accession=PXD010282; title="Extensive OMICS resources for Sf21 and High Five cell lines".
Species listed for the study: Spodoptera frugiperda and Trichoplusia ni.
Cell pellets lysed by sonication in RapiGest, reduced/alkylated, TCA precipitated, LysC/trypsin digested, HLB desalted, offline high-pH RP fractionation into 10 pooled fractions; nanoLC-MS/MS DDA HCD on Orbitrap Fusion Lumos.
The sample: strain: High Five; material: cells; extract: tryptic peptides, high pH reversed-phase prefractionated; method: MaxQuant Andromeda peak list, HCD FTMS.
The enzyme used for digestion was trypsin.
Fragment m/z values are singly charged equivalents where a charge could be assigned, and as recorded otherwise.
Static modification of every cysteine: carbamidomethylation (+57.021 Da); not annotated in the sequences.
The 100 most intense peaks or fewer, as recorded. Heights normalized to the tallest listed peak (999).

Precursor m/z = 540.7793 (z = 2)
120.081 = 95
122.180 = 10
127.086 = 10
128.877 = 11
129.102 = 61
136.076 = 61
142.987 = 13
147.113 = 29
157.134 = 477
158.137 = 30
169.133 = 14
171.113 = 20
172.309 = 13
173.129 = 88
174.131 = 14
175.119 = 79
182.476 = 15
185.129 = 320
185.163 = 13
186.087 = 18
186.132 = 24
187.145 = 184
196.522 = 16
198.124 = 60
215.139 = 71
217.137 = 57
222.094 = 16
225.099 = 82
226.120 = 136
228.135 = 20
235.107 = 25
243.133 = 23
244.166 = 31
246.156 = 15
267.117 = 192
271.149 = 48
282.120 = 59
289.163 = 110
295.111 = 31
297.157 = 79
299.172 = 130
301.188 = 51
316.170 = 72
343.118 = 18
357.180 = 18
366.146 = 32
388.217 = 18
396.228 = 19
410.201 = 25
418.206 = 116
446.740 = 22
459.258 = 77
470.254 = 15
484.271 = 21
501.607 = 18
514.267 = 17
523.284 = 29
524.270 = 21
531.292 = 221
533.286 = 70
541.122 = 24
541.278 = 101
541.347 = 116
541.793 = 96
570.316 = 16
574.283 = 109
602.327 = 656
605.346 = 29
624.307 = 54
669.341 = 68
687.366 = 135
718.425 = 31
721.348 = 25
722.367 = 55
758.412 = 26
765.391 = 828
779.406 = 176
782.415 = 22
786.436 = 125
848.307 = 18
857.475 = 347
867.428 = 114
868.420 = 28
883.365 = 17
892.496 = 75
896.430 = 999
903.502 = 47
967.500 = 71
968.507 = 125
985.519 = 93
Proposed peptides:
  AIMYALENR, 99%
Elemental formula: C47H77N13O14S | Monoisotopic mass: 1079.5434 Da | Mass error: +0.6 ppm | Intensity explained: 53% | Cleavages seen: 7 of 8 | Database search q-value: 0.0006 | Measured neutral mass: 1079.544 Da | Residues whose order the peaks leave open: A1-I2
Fragment matches:
  175.119 y1 +R
  289.163 y2 +N
  418.206 y3 +E
  531.292 y4 +L
  602.327 y5 +A
  765.391 y6 +Y
  896.430 y7 +M
  185.129 b2 +AI
  316.170 b3 +M
  514.267 y4-NH3
  157.134 a2
  215.139 internal-LE-CO
  235.107 internal-YA
  243.133 internal-LE
  267.117 internal-MY-CO
  295.111 internal-MY
  357.180 internal-LEN
  136.076 imm(Y)
  158.137 a2 M+1
  186.132 b2 M+1